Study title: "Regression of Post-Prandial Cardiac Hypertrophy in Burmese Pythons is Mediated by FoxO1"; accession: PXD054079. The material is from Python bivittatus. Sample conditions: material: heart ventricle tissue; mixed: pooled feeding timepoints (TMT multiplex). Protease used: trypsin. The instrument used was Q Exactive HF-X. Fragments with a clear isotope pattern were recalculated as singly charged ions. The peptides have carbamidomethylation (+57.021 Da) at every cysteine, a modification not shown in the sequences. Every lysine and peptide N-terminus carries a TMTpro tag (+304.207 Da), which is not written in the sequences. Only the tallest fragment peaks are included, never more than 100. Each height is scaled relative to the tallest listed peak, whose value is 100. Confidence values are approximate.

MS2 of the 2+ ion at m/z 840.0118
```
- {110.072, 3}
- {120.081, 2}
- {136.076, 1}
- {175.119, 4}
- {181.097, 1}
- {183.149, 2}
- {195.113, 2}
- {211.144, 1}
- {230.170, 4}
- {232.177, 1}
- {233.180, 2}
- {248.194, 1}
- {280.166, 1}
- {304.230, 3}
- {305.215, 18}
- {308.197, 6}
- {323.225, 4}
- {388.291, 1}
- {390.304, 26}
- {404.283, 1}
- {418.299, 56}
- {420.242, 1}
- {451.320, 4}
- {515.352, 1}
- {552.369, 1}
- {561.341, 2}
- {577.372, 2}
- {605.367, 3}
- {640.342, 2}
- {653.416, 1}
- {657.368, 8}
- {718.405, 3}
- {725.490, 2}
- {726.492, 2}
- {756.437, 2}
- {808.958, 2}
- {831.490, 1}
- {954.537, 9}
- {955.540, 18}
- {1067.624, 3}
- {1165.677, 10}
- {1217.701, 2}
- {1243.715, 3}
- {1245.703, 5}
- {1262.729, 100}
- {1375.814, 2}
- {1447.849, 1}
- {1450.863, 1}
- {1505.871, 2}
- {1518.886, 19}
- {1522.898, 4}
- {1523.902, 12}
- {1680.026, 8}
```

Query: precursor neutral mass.
Subtract 1.00728 from the m/z and multiply the result by 2: 1678.009 Da.

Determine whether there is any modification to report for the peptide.
The answer is no.

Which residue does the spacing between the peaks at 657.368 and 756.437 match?
Gap 99.069: valine (V), residue mass 99.068.

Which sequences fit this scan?
LPPIPTVPVSAQR
Confidence: very strong

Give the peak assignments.
418.299 = b1 | 390.304 = a1 | 305.215 = whole tag | 954.537 = y9 | 657.368 = y6 | 308.197 = internal PPI | 175.119 = y1 | 1243.715 = y12-H2O | 1067.624 = y10 | 605.367 = internal PPIPTV | 640.342 = y6-NH3 | 756.437 = y7 | 725.490 = b4 | 420.242 = y8-H2O(2+) | 515.352 = b2